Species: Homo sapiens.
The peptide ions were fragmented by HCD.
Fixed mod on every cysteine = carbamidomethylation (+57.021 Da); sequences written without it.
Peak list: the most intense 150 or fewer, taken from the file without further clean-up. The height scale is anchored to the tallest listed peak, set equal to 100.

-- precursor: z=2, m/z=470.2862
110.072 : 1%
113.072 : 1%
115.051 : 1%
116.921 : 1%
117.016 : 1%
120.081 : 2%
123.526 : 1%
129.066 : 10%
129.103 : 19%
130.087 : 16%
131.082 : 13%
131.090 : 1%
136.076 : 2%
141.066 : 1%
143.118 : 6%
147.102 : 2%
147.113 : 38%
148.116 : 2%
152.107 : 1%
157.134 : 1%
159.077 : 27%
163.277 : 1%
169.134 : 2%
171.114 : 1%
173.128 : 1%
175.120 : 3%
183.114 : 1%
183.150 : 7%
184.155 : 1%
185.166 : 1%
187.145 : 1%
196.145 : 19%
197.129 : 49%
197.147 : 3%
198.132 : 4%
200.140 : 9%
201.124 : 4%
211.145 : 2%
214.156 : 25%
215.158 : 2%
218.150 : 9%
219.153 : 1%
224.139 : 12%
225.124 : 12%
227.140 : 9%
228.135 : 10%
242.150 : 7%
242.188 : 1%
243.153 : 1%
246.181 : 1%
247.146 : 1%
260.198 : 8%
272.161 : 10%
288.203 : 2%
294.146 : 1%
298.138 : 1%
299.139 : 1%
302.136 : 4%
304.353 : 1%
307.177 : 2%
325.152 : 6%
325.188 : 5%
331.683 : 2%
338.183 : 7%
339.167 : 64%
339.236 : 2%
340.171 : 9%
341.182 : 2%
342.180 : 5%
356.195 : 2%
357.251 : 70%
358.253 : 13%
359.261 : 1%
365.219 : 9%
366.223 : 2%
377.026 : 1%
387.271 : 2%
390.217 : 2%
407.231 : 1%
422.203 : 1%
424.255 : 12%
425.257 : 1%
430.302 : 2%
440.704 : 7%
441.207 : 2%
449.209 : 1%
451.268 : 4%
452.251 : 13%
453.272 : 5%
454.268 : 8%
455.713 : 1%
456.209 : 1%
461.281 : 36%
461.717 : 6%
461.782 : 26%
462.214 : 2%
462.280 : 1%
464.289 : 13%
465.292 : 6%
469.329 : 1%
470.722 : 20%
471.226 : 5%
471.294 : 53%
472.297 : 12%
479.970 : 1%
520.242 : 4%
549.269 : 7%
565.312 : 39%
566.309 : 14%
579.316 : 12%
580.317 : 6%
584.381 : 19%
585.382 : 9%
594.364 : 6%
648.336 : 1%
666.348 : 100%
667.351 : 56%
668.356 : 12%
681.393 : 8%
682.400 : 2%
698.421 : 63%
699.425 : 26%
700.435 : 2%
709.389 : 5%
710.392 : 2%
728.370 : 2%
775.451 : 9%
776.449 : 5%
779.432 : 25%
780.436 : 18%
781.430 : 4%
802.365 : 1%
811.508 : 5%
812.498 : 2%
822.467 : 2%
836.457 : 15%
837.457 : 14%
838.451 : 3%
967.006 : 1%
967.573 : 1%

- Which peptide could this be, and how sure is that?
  {"QINLNPLK": 0.99}

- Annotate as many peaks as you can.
  129.103 is y1-H2O; 130.087 is y1-NH3; 131.090 is y1-NH3 13C; 147.113 is y1; 148.116 is y1 13C; 183.150 is PL-CO internal; 184.155 is PL-CO internal 13C; 200.140 is IN-CO internal; 211.145 is PL internal; 214.156 is a2; 215.158 is a2 13C; 224.139 is b2-H2O; 225.124 is b2-NH3; 228.135 is IN internal; 242.150 is b2; 242.188 is y2-H2O; 243.153 is b2 13C; 260.198 is y2; 325.188 is LNP internal; 338.183 is b3-H2O; 339.167 is b3-NH3; 340.171 is b3-NH3 13C; 342.180 is NLN internal; 356.195 is b3; 357.251 is y3; 358.253 is y3 13C; 451.268 is b4-H2O; 452.251 is b4-NH3; 454.268 is y4-NH3; 461.281 is p-H2O 2+; 461.782 is p-H2O 2+ 13C; 462.280 is p-H2O 2+ 13C2; 565.312 is b5-H2O; 584.381 is y5; 585.382 is y5 13C; 681.393 is y6-NH3; 682.400 is y6-NH3 13C; 698.421 is y6; 699.425 is y6 13C; 775.451 is b7-H2O; 776.449 is b7-H2O 13C; 811.508 is y7

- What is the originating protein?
  Synaptophysin-like protein 1 (SYPL1, Q16563), residues 23 to 30.

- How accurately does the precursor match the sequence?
  Against the calculated m/z of 470.2847, the error is +3.1 ppm.

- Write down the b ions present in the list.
  b2 and b3.